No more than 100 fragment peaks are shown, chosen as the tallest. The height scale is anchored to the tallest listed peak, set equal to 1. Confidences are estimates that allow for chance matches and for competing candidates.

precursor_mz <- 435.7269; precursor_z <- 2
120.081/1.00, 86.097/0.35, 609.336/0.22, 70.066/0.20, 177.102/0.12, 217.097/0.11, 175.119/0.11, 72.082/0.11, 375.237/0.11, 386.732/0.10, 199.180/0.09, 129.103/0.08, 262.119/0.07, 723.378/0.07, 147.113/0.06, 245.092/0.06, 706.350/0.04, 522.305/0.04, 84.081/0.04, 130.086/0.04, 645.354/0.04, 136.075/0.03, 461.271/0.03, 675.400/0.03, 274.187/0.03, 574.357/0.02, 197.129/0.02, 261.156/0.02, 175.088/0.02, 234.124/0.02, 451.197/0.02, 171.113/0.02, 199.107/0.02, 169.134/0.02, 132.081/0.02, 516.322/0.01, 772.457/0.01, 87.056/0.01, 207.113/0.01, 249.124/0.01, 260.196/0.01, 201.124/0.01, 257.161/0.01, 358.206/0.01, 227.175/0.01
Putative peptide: FNSFTVR
Certainty: 0.99
Alternatives: nothing close
Mass error: -0.3 ppm | Bond coverage: 6 of 6 | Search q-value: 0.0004 | Protein's organism: Mus musculus | Order not fixed by the main ion series: none
Peak labels: 175.12 = y1+, 274.19 = y2+, 375.24 = y3+, 522.31 = y4+, 609.34 = y5+, 723.38 = y6+, 262.12 = b2+, 257.16 = y2-NH3+, 358.21 = y3-NH3+, 706.35 = y6-NH3+, 245.09 = b2-NH3+, 234.12 = a2+, 201.12 = TV internal, 249.12 = FT internal, 72.08 = imm V, 87.06 = imm N, 120.08 = imm F

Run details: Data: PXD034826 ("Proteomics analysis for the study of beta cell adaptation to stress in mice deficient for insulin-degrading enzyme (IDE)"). Material from Mus musculus was analysed. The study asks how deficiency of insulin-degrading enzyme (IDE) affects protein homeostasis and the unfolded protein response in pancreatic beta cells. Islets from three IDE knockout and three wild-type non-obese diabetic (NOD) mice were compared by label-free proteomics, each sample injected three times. Conditions of this sample: strain: NOD; material: pancreatic islets. Proteins were subjected to digestion with trypsin. What were the spectra measured on? timsTOF. Fragment peaks have been charge-reduced to 1+ wherever their charge could be determined.